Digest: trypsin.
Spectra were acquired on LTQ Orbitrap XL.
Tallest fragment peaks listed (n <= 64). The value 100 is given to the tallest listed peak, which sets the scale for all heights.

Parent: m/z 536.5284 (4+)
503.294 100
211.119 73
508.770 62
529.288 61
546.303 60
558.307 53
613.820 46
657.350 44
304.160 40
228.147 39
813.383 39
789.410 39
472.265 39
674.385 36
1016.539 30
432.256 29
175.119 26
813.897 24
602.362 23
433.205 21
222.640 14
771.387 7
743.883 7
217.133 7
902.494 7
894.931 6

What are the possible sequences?
ARPFGQNEQVNLDKLEER [confident, 99%]

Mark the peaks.
175.12 is y1, 211.12 is b2-NH3, 228.15 is b2, 304.16 is y2, 433.21 is y3, 472.27 is b4, 508.77 is y8++, 529.29 is b5, 558.31 is y9++, 613.82 is y10-NH3++, 657.35 is b6, 674.39 is y5, 743.88 is y12++, 771.39 is b7, 789.41 is y6, 902.49 is y7, 1016.54 is y8

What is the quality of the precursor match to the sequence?
From the calculated m/z, 536.5277, an error of +1.3 ppm follows.

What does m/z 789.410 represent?
m/z 789.410 represents y6, namely the last 6 residues (DKLEER), charge 1+.

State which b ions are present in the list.
b2, b4, b5, b6 and b7.

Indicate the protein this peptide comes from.
Succinylglutamate desuccinylase (astE, Q88EI7), residues 219 to 236.